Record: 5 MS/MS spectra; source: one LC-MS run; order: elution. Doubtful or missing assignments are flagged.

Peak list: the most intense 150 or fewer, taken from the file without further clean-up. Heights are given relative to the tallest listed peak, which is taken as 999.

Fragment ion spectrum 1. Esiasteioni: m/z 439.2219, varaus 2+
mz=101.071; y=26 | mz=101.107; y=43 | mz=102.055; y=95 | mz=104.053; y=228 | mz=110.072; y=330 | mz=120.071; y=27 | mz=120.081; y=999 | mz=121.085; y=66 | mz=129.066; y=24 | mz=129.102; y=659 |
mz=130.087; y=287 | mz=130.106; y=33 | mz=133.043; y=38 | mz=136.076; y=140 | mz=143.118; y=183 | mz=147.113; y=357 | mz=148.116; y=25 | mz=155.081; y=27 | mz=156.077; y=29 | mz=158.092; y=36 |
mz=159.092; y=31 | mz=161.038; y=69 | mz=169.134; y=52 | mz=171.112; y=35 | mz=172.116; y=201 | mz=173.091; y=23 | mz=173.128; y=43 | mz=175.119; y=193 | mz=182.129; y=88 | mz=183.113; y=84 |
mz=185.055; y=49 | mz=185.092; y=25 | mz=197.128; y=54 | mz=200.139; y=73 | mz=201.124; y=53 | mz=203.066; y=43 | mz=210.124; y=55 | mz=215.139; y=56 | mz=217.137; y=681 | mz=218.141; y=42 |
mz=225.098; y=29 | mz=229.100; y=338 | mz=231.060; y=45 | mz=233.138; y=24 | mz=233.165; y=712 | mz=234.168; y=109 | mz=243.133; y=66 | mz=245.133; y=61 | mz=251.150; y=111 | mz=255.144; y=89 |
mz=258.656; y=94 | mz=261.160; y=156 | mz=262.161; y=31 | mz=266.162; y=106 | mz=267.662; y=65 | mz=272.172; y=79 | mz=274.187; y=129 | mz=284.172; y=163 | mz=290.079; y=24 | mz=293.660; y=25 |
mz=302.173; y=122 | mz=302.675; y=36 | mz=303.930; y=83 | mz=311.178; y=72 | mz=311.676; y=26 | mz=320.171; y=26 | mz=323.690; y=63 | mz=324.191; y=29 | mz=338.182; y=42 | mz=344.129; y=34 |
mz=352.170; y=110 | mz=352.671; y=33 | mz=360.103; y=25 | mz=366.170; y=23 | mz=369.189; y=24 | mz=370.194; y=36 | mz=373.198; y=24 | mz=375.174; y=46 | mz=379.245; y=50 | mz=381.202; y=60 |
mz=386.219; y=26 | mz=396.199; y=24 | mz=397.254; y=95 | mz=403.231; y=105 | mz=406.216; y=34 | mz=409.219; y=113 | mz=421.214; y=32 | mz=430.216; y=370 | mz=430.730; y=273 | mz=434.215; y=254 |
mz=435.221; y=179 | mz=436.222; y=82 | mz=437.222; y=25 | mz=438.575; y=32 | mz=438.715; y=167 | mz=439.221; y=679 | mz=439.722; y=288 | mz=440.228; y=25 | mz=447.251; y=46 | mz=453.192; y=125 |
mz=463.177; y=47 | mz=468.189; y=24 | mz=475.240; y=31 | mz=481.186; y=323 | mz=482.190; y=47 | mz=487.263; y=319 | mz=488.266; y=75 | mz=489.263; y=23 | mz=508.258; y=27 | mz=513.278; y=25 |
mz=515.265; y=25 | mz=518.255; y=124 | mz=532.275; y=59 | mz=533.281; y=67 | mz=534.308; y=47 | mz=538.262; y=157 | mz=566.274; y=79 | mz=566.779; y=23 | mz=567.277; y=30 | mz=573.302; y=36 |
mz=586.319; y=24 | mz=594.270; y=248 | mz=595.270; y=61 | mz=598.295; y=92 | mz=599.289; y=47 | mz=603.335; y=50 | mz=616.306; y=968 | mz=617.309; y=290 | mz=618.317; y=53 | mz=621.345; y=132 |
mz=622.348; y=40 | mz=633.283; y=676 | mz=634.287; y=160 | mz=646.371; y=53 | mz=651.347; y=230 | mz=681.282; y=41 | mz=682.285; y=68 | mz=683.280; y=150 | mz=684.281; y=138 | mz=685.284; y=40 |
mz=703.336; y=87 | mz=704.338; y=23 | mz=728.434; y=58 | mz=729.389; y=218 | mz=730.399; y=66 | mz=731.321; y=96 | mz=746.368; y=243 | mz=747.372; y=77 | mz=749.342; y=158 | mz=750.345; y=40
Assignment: C(+39.99)ISHLHK
P(correct): 70%
Peaks accounted for:
- 147.11: y1
- 284.17: y2
- 397.25: y3
- 534.31: y4
- 267.66: y4^2+
- 621.35: y5
- 311.18: y5^2+
- 344.13: b3
- 481.19: b4
- 594.27: b5
- 731.32: b6
- 366.17: b6^2+
- 129.10: y1-18
- 130.09: y1-17
- 266.16: y2-18
- 379.25: y3-18
- 603.34: y5-18
- 302.17: y5-18^2+
- 463.18: b4-18
- 229.10: a2
- 453.19: a4
- 566.27: a5
- 703.34: a6
- 430.22: precursor-18^2+
- 439.22: precursor^2+
- 320.17: internal ISH-18
- 338.18: internal ISH
- 475.24: internal SHLH
- 101.11: imm. K
- 110.07: imm. H
- 130.11: y1-18 iso1
- 148.12: y1 iso1
- 302.68: y5-18^2+ iso1
- 311.68: y5^2+ iso1
- 439.72: precursor^2+ iso1
- 440.23: precursor^2+ iso2
- 482.19: b4 iso1
- 567.28: a5 iso1
- 595.27: b5 iso1
- 622.35: y5 iso1
- 704.34: a6 iso1

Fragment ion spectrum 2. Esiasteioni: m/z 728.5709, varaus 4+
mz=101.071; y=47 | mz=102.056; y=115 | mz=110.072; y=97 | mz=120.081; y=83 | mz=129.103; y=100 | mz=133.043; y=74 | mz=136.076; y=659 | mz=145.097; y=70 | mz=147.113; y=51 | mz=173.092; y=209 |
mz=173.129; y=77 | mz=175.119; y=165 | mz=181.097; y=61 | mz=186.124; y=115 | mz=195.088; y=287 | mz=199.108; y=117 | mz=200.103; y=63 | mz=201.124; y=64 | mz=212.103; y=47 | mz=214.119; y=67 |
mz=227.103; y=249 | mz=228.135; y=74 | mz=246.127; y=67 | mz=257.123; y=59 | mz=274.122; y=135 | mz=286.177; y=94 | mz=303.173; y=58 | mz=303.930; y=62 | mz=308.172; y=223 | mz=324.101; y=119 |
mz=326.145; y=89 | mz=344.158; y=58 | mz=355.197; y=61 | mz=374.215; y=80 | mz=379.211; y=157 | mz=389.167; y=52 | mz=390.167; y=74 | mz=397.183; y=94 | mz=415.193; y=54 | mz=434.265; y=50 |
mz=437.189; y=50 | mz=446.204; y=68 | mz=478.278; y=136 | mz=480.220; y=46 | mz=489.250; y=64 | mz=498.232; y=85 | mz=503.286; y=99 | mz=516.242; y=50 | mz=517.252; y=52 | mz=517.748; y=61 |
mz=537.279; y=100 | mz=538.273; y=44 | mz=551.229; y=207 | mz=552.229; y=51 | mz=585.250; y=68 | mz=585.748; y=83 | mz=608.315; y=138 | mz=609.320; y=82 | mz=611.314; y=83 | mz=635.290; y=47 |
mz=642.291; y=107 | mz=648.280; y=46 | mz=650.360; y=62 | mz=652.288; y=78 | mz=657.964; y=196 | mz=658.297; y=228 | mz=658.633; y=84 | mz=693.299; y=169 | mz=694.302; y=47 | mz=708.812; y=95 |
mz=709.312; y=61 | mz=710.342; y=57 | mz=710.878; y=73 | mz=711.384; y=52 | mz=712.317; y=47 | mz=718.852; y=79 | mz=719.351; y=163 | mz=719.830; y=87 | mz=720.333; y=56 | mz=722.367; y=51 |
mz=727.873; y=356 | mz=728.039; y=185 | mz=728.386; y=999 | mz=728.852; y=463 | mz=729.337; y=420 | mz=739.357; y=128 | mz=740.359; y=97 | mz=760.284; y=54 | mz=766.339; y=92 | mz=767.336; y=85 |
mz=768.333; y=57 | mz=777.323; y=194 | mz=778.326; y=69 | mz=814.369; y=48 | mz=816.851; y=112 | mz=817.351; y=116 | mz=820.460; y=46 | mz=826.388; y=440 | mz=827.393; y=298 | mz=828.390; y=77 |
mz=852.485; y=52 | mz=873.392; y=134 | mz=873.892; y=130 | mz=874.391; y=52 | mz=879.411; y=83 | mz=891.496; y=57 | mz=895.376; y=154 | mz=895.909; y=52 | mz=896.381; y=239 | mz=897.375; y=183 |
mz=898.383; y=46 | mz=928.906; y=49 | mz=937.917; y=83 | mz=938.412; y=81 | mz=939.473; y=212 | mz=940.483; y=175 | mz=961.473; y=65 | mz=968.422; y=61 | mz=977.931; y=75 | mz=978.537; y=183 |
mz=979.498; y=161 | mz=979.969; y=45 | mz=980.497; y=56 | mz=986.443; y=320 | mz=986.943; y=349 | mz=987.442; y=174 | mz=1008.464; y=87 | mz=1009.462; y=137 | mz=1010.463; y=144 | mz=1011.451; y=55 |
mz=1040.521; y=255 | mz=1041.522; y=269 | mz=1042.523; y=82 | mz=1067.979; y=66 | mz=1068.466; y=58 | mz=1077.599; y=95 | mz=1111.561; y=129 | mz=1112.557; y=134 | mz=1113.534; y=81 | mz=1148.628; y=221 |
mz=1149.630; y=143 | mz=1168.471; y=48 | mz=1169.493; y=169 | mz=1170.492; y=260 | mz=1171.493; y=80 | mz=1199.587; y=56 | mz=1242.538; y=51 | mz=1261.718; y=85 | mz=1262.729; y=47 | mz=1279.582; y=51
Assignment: YC(+57.02)LNPEYPELSEPTHNHHPHNYY
P(correct): 90%
Peaks accounted for:
- 693.30: y5
- 708.81: y11^2+
- 816.85: y13^2+
- 873.39: y14^2+
- 937.92: y15^2+
- 986.44: y16^2+
- 657.96: y16^3+
- 1067.98: y17^2+
- 712.32: y17^3+
- 324.10: b2
- 437.19: b3
- 551.23: b4
- 648.28: b5
- 777.32: b6
- 928.91: y15-18^2+
- 977.93: y16-17^2+
- 389.17: internal HNH
- 390.17: internal PEY
- 102.06: imm. E
- 110.07: imm. H
- 133.04: imm. C(cam)
- 136.08: imm. Y
- 552.23: b4 iso1
- 658.30: y16^3+ iso1
- 658.63: y16^3+ iso2
- 694.30: y5 iso1
- 709.31: y11^2+ iso1
- 778.33: b6 iso1
- 817.35: y13^2+ iso1
- 873.89: y14^2+ iso1
- 874.39: y14^2+ iso2
- 938.41: y15^2+ iso1
- 986.94: y16^2+ iso1
- 987.44: y16^2+ iso2

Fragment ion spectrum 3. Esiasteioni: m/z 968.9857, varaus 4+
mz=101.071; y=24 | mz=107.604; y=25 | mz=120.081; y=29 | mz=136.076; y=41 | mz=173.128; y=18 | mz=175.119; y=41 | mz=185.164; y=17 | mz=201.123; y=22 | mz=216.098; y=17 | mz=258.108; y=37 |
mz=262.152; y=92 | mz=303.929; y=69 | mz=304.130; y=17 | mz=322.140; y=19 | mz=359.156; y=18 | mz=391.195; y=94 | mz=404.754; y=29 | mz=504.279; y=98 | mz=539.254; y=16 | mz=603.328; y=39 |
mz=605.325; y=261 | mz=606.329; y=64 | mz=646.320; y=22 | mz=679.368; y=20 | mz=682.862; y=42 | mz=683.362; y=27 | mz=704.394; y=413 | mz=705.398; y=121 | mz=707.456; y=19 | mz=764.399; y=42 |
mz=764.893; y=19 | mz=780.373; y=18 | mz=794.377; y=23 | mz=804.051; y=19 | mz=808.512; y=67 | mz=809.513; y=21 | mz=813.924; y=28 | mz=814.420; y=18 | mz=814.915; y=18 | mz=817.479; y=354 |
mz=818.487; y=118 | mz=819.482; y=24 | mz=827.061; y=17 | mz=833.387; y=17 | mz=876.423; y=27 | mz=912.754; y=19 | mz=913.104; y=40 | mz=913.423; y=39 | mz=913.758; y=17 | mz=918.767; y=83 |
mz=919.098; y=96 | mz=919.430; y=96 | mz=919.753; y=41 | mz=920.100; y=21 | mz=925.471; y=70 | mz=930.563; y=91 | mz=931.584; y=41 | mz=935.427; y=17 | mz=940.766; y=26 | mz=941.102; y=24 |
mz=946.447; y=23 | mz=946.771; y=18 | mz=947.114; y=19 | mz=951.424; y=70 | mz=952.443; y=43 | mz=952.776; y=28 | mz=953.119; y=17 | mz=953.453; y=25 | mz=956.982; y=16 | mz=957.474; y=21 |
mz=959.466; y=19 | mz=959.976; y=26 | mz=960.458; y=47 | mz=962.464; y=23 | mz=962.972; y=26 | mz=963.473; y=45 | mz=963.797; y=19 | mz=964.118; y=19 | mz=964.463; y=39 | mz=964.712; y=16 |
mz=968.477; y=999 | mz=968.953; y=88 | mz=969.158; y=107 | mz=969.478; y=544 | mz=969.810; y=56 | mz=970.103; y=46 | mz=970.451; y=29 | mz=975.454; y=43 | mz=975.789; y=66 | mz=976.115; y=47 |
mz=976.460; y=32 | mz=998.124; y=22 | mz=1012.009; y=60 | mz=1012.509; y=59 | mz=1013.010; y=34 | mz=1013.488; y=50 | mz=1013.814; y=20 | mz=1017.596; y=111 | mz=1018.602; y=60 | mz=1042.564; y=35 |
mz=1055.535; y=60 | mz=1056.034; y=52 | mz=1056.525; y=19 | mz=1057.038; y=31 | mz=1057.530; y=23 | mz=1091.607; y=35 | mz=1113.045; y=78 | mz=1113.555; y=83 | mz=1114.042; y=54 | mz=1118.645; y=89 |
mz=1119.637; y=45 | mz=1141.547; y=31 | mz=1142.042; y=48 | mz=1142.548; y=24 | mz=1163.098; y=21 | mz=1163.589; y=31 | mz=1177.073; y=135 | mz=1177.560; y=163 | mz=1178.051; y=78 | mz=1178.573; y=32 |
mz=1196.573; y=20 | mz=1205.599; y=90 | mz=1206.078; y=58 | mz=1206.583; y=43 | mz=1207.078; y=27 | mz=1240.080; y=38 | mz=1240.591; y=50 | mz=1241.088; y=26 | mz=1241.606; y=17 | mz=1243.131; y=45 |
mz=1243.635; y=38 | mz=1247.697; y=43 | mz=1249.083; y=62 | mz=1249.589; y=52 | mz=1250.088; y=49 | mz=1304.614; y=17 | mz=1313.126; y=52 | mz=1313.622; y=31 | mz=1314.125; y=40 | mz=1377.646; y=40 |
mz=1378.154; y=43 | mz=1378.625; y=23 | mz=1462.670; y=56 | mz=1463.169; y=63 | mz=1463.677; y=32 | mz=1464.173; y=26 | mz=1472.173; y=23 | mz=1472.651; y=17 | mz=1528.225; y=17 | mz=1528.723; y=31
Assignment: LRIPQVTPADSGEYVC(+57.02)HVSN(+0.98)GAGSQETSLIVTIESR isolated at M+1
P(correct): 90%
Peaks accounted for:
- 175.12: y1
- 262.15: y2
- 391.20: y3
- 504.28: y4
- 605.33: y5
- 704.39: y6
- 817.48: y7
- 930.56: y8
- 1017.60: y9
- 1118.65: y10
- 1247.70: y11
- 925.47: y18^2+
- 707.46: b6
- 808.51: b7
- 404.75: b7^2+
- 682.86: b13^2+
- 764.40: b14^2+
- 813.92: b15^2+
- 962.46: b17^2+
- 1012.01: b18^2+
- 1055.54: b19^2+
- 1113.05: b20^2+
- 1141.55: b21^2+
- 1177.07: b22^2+
- 804.05: b23^3+
- 1249.08: b24^2+
- 1313.13: b25^2+
- 1377.65: b26^2+
- 918.77: b26^3+
- 952.44: b27^3+
- 1528.23: b29^2+
- 679.37: y12-18^2+
- 1196.57: b23-18^2+
- 1240.08: b24-18^2+
- 1304.61: b25-17^2+
- 1462.67: b28-18^2+
- 173.13: internal VT-28
- 201.12: internal VT
- 216.10: internal SQ
- 258.11: internal QE
- 359.16: internal QET
- 101.07: imm. Q
- 136.08: imm. Y
- 606.33: y5 iso1
- 683.36: b13^2+ iso1
- 705.40: y6 iso1
- 809.51: b7 iso1
- 814.42: b15^2+ iso1
- 814.92: b15^2+ iso2
- 818.49: y7 iso1
- 919.10: b26^3+ iso1
- 919.43: b26^3+ iso2
- 952.78: b27^3+ iso1
- 953.12: b27^3+ iso2
- 953.45: b27^3+ iso3
- 962.97: b17^2+ iso1
- 963.47: b17^2+ iso2
- 1012.51: b18^2+ iso1
- 1013.01: b18^2+ iso2
- 1018.60: y9 iso1
- 1056.03: b19^2+ iso1
- 1113.56: b20^2+ iso1
- 1142.04: b21^2+ iso1
- 1142.55: b21^2+ iso2
- 1240.59: b24-18^2+ iso1
- 1241.09: b24-18^2+ iso2
- 1249.59: b24^2+ iso1
- 1250.09: b24^2+ iso2
- 1313.62: b25^2+ iso1
- 1314.13: b25^2+ iso2
- 1378.15: b26^2+ iso1
- 1463.17: b28-18^2+ iso1
- 1463.68: b28-18^2+ iso2
- 1464.17: b28-18^2+ iso3
- 1528.72: b29^2+ iso1

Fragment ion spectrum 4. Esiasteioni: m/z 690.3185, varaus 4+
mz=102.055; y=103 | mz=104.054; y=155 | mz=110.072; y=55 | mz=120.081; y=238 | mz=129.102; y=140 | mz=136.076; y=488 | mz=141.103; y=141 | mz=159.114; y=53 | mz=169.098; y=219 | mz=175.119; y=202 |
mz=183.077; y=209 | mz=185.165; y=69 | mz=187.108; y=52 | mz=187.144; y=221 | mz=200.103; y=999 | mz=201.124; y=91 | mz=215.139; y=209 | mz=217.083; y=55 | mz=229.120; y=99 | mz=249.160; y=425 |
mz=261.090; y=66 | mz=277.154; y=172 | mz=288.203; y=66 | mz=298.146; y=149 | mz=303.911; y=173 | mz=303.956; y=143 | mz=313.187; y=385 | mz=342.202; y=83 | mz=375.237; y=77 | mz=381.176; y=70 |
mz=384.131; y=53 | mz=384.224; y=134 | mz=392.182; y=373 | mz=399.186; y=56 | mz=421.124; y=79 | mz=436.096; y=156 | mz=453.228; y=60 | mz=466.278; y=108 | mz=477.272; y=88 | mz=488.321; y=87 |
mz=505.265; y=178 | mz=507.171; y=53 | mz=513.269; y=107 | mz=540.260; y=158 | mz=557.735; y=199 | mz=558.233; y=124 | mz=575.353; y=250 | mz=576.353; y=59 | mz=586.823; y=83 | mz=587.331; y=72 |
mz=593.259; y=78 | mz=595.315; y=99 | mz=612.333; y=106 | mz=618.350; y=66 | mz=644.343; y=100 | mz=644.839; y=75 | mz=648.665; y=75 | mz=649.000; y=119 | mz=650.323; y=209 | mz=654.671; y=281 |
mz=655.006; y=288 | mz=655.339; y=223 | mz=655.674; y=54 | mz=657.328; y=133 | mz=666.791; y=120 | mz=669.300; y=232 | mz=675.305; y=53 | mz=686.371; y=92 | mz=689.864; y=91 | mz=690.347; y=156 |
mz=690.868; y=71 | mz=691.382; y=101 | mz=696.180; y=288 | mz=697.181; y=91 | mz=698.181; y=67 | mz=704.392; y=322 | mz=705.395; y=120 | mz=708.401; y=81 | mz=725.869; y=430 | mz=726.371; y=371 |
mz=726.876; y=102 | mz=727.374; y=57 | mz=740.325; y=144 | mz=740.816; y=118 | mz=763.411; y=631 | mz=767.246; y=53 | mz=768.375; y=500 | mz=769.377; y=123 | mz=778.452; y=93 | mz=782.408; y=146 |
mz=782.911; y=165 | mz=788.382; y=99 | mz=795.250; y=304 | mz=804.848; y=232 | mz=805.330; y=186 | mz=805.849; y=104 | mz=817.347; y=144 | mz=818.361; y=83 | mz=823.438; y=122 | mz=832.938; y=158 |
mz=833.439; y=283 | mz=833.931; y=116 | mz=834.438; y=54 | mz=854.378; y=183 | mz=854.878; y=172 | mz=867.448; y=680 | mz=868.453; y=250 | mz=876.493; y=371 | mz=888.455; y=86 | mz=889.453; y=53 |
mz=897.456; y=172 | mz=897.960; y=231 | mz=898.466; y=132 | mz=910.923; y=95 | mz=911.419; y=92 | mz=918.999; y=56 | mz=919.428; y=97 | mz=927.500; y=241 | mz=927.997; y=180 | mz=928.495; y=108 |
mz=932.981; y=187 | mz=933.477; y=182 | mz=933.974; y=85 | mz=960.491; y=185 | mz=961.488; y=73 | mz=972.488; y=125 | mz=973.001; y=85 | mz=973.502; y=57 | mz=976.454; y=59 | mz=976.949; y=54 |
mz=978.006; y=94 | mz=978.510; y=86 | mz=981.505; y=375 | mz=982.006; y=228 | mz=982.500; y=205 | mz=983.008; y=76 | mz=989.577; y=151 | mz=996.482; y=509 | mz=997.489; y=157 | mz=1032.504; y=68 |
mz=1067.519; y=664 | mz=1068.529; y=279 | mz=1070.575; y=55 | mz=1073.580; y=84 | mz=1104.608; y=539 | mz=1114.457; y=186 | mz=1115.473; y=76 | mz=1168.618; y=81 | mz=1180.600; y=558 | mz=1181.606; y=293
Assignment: MEC(+57.02)C(+57.02)DVPAETLYDVLHDIEYRK isolated at M+2
P(correct): 99%
Peaks accounted for:
- 466.28: y3
- 595.32: y4
- 708.40: y5
- 823.44: y6
- 960.49: y7
- 1073.58: y8
- 586.82: y9^2+
- 644.34: y10^2+
- 725.87: y11^2+
- 782.41: y12^2+
- 832.94: y13^2+
- 897.46: y14^2+
- 932.98: y15^2+
- 981.51: y16^2+
- 654.67: y16^3+
- 261.09: b2
- 421.12: b3
- 696.18: b5
- 795.25: b6
- 129.10: y1-18
- 888.46: y14-18^2+
- 972.49: y16-18^2+
- 392.18: internal LYD
- 399.19: internal PAET
- 436.10: internal C(+57.02)C(+57.02)D
- 102.06: imm. E
- 104.05: imm. M
- 110.07: imm. H
- 136.08: imm. Y
- 644.84: y10^2+ iso1
- 655.01: y16^3+ iso1
- 655.34: y16^3+ iso2
- 655.67: y16^3+ iso3
- 697.18: b5 iso1
- 698.18: b5 iso2
- 726.37: y11^2+ iso1
- 726.88: y11^2+ iso2
- 727.37: y11^2+ iso3
- 782.91: y12^2+ iso1
- 833.44: y13^2+ iso1
- 897.96: y14^2+ iso1
- 898.47: y14^2+ iso2
- 933.48: y15^2+ iso1
- 933.97: y15^2+ iso2
- 961.49: y7 iso1
- 982.01: y16^2+ iso1
- 982.50: y16^2+ iso2
- 983.01: y16^2+ iso3

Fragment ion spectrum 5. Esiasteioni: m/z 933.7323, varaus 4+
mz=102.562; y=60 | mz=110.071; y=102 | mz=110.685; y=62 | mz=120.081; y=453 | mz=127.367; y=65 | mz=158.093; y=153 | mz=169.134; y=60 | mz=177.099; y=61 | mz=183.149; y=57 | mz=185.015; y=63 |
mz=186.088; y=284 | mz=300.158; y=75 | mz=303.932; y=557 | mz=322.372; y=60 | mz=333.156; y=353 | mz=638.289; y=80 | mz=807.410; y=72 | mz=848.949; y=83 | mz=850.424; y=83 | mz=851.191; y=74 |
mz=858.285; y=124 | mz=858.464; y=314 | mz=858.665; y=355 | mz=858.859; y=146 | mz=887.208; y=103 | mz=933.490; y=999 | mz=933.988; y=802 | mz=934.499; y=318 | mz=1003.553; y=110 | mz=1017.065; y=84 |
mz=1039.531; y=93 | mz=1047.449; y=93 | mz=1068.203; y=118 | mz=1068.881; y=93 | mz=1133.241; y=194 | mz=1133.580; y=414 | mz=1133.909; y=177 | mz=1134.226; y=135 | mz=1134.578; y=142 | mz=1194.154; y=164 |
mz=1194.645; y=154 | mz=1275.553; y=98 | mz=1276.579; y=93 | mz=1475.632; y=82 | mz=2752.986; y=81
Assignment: NAFPVSGQLYTTHLLSLDALLTVIDSTESHC(+57.02)QAK isolated at M+2
P(correct): 60%
Peaks accounted for:
- 1047.45: y9
- 1275.55: y11
- 638.29: y11^2+
- 1133.24: y31^3+
- 186.09: b2
- 333.16: b3
- 158.09: a2
- 300.16: internal LDA
- 110.07: imm. H
- 120.08: imm. F
- 1133.58: y31^3+ iso1
- 1133.91: y31^3+ iso2

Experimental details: Sample species: Mus musculus. MTBE/MeOH/NH4Cl extraction; protein pellet lysed in urea, reduced, alkylated, trypsin digested, C18 desalted; nanoLC Q Exactive HF-X, DDA, positive mode. Recorded for this sample: genotype: wild type; health: healthy. Enzyme: trypsin. Acquired on Q Exactive HF-X with HCD.